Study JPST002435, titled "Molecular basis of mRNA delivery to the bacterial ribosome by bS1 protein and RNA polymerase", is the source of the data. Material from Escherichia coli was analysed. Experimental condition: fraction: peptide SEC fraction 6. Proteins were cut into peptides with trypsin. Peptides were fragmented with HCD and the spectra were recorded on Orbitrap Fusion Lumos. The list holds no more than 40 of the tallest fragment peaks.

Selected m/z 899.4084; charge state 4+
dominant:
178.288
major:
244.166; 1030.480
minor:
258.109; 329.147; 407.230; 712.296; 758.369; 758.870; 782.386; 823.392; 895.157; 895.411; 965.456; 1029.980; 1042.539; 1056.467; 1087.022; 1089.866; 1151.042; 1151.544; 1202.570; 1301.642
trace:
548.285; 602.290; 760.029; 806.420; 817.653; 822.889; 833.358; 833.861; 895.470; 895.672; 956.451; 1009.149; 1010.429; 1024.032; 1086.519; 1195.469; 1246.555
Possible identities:
#1 VTNLTDYGC[+57.0215]FVEIEEGVEGLVHVSEMDWTNK and an aluminium ion in place of three protons (+23.958 Da), position not fixed by the fragments | about even, 40%
#2 other | about even, 60%
Assignments: 548.285 y4, 758.369 y13^2+, 758.870 y13^2+ M+1, 822.889 y14^2+, 823.392 y14^2+ M+1, 895.157 precursor-NH3^4+, 895.411 precursor-NH3^4+ M+1, 956.451 y17-H2O^2+, 965.456 y17^2+, 1010.429 y8, 1029.980 y18^2+, 1030.480 y18^2+ M+1, 1056.467 y27^3+, 1086.519 y19^2+, 1151.042 y20^2+, 1151.544 y20^2+ M+1, 1195.469 b10, 1246.555 y10